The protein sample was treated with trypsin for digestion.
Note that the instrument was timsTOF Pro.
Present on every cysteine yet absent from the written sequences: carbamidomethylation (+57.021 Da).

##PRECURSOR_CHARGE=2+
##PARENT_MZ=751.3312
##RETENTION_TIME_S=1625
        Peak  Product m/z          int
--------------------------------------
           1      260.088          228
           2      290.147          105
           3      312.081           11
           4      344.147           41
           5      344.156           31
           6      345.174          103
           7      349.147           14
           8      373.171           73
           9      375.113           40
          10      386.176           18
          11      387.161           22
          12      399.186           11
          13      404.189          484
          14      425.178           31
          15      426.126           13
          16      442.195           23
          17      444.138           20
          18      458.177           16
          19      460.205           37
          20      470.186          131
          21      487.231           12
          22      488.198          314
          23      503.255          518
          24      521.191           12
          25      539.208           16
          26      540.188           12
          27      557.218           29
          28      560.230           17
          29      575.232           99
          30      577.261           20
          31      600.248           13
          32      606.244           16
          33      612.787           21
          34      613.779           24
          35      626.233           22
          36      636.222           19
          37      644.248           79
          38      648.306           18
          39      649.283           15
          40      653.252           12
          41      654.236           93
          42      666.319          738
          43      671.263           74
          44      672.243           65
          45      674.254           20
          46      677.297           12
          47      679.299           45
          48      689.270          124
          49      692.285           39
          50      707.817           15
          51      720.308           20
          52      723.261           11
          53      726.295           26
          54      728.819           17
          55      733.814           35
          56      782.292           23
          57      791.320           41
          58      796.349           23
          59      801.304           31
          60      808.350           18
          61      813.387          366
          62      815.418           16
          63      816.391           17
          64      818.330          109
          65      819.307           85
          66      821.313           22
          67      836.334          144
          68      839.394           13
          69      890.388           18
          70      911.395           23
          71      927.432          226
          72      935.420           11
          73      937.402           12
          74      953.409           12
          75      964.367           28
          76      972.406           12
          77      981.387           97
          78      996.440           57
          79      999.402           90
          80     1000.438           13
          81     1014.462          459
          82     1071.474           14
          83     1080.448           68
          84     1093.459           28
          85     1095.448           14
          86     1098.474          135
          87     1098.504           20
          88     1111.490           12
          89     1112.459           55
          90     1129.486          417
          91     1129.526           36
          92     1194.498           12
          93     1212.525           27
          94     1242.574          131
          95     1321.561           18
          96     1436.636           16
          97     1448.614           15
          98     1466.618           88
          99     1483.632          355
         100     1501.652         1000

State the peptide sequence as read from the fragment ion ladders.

The neutral mass calculated from the precursor m/z 751.3312 and charge 2+ is 1500.648 Da.

Reading the y ions from the C-terminus, with water plus a proton (19.018) as the start:
y2 290.147: +271.129 = possibly D + R
y3 404.189: +114.042 = N
y4 503.255: +99.066 = V
y5 666.319: +163.064 = Y
y6 813.387: +147.068 = F
y7 927.432: +114.045 = N
y8 1014.462: +87.030 = S
y9 1129.486: +115.024 = D
y10 1242.574: +113.088 = L/I
Step from the final y ion to the whole peptide (MH+): 259.08 = possibly C(+57.02) + V, or M + Q

Take a proton (1.007) as the start and read the b series from the N-terminus:
b ion 260.088: +259.081 = possibly C(+57.02) + V, or M + Q
b ion 373.171: +113.083 = L/I
b ion 488.198: +115.027 = D
b ion 575.232: +87.034 = S
b ion 689.270: +114.038 = N
b ion 836.334: +147.064 = F
b ion 999.402: +163.068 = Y
b ion 1098.474: +99.072 = V
b ion 1212.525: +114.051 = N
MH+ minus water minus the last b ion: 271.12 = possibly D + R

Putting the steps together: [259.081]LDSNFYVN[271.129]. This is not a full sequence. L stands for leucine or isoleucine, which have the same mass.

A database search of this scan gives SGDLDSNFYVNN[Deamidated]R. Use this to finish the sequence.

The gap of 259.081 is SGD, calculated 259.080.
The gap of 271.129 is N[Deamidated]R, calculated 271.128.
The peptide's calculated mass is 1500.648 Da.

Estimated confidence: firm, 98%
Fragment annotation:
- b3, 260.088
- y2, 290.147
- DLD internal, 344.147
- a4, 345.174
- SNF internal, 349.147
- b4, 373.171
- y3-18, 386.176
- y3-17, 387.161
- y3, 404.189
- NFY internal, 425.178
- a5, 460.205
- b5-18, 470.186
- b5, 488.198
- y4, 503.255
- b6-18, 557.218
- b6, 575.232
- y10-18^2+, 612.787
- y5-17, 649.283
- y5, 666.319
- b7-18, 671.263
- b7-17, 672.243
- y11^2+, 679.299
- b7, 689.270
- y12^2+, 707.817
- y6-17, 796.349
- a8, 808.350
- y6, 813.387
- b8-18, 818.330
- b8-17, 819.307
- b8, 836.334
- y7, 927.432
- b9-18, 981.387
- y8-18, 996.440
- b9, 999.402
- y8, 1014.462
- b10-18, 1080.448
- b10, 1098.474
- y9-18, 1111.490
- y9-17, 1112.459
- y9, 1129.486
- b11-18, 1194.498
- b11, 1212.525
- y10, 1242.574
- parent, 1501.652